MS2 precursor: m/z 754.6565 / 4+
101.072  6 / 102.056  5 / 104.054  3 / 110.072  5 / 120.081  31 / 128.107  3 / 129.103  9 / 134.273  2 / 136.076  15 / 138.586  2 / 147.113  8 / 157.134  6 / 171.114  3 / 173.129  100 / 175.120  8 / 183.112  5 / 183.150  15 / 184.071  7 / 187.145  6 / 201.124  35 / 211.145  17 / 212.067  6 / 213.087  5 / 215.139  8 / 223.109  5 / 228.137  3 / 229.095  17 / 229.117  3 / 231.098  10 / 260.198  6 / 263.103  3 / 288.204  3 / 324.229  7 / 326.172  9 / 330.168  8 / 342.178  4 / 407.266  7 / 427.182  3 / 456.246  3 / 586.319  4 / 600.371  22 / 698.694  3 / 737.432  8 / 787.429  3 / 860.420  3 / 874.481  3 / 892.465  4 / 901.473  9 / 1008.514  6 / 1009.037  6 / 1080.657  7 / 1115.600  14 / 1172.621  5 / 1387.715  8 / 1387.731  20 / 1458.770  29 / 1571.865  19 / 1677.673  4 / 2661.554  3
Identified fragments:
imm(E): 102.056
imm(H): 110.072
imm(F): 120.081
y1-H2O: 129.103
y1: 147.113
int(GL): 171.114
a2: 173.129
b2-H2O: 183.112
int(PL-CO): 183.150
int(LT-CO): 187.145
b2: 201.124
int(PL): 211.145
int(DP): 213.087
int(LT): 215.139
int(ID): 229.117
int(TE): 231.098
y2: 260.198
int(FD): 263.103
int(PLL): 324.229
int(DPL): 326.172
int(TID): 330.168
y6: 600.371
y7: 737.432
y8: 874.481
y17-H2O²⁺: 892.465
y17²⁺: 901.473
y19²⁺: 1008.514
b10: 1115.600
y13: 1387.731
y14: 1458.770
y15: 1571.865
Assignment: SIFDPLLTIDVTELAGLDDLHHPSGVIK, 0.90
Modifications: none; Molecular formula: C137H219N33O43; Monoisotopic mass: 3014.5965 Da; Bond coverage: 12 of 27; Protein: Uncharacterized protein YaaO (yaaO, P37536); Protein's organism: Bacillus subtilis; Observed mass: 3014.597 Da

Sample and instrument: The sample analysed here came from Bacillus subtilis subsp. subtilis str. 168. Protease used: trypsin. MS/MS acquired on Q Exactive.